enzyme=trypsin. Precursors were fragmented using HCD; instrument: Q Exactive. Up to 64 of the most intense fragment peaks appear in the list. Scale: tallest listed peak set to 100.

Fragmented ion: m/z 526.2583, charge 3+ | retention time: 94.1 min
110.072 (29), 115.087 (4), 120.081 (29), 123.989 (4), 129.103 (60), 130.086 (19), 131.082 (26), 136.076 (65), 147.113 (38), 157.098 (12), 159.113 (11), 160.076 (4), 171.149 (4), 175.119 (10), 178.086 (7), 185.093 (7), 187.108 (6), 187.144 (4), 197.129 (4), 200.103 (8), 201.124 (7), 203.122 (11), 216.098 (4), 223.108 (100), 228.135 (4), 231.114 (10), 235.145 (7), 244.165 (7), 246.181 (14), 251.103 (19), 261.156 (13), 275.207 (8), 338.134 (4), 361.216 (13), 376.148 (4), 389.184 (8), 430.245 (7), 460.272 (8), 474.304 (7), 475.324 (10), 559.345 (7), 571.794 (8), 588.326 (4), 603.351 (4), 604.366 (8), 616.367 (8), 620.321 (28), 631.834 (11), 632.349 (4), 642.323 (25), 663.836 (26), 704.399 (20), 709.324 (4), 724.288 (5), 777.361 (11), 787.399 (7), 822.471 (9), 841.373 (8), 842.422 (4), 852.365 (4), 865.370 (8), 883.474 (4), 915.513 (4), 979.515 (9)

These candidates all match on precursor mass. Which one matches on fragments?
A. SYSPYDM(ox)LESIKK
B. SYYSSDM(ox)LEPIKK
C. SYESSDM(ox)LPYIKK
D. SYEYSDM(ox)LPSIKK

The answer is SYSPYDM(ox)LESIKK, option A.

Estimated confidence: 99%
What each peak is:
| m/z | ion |
|---|---|
| 147.113 | y1 +K |
| 275.207 | y2 +K |
| 475.324 | y4 +SI |
| 604.366 | y5 +E |
| 979.515 | y8 +DM(ox)L |
| 571.794 | y9(2+) +Y |
| 620.321 | y10(2+) +P |
| 663.836 | y11(2+) +S |
| 251.103 | b2 +SY |
| 338.134 | b3 +S |
| 129.103 | y1-H2O |
| 130.086 | y1-NH3 |
| 915.513 | y8-CH4SO |
| 631.834 | y11-CH4SO(2+) |
| 223.108 | a2 |
| 157.098 | internal SP-CO |
| 185.093 | internal SP |
| 201.124 | internal SI |
| 376.148 | internal PYD |
| 136.076 | Imm-Y |
Likely co-fragmented peptide: ERLDQPMTEIVSR (3+, m/z 525.27): y1 175.119, y4 474.304, y5 603.351, b5 642.323, y6 704.399